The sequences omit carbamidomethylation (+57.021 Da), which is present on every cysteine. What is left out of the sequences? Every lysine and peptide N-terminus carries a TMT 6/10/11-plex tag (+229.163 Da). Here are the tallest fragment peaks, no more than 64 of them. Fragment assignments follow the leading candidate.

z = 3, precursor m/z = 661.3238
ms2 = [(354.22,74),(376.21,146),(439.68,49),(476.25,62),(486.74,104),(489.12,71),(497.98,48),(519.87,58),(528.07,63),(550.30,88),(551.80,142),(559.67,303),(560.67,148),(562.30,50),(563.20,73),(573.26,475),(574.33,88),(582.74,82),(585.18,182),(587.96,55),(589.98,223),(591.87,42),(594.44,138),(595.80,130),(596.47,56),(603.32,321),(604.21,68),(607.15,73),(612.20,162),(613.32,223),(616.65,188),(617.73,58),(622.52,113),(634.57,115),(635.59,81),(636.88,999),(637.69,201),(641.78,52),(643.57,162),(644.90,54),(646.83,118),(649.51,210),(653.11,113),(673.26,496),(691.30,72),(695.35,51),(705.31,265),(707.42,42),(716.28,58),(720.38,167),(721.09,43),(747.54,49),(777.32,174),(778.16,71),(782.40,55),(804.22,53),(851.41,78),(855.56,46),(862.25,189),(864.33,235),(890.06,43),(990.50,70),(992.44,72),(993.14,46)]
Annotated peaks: {"476.25": "y4", "559.67": "b8++", "573.26": "y5", "574.33": "y5 iso1", "582.74": "b10-H3PO4++", "594.44": "b9-H2O++", "603.32": "b9++", "673.26": "y13++", "705.31": "b11++ or b12-H3PO4++", "716.28": "b4-H2O", "720.38": "y6", "777.32": "y7", "778.16": "y7 iso1", "855.56": "b15-H3PO4++", "862.25": "b6", "864.33": "y8", "990.50": "b7", "992.44": "y9"}
Assignment: T[Phospho]PEPGAQQSGFPTLSR - 99%
Calculated monoisotopic mass: 1980.9509 Da
Mass error: -0.7 ppm
Explained intensity: 38%
Bonds covered: 8 of 15
Protein: Zinc finger protein 408 (ZNF408, Q9H9D4)
Measured neutral mass: 1980.950 Da
Order not fixed by the main ion series: T1-E3, P4-A6, T13-R16

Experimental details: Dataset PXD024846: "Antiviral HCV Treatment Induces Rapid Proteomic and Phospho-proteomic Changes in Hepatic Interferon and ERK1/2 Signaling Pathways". The sample was taken from Homo sapiens. Experimental condition: material: liver biopsy; clinical group: chronic hepatitis C virus infection; treatment: before and after direct-acting antiviral therapy mixed in TMT plex. Mass spectrometer used: Orbitrap Fusion. Fragment masses are of low resolution, good to about 0.5 m/z.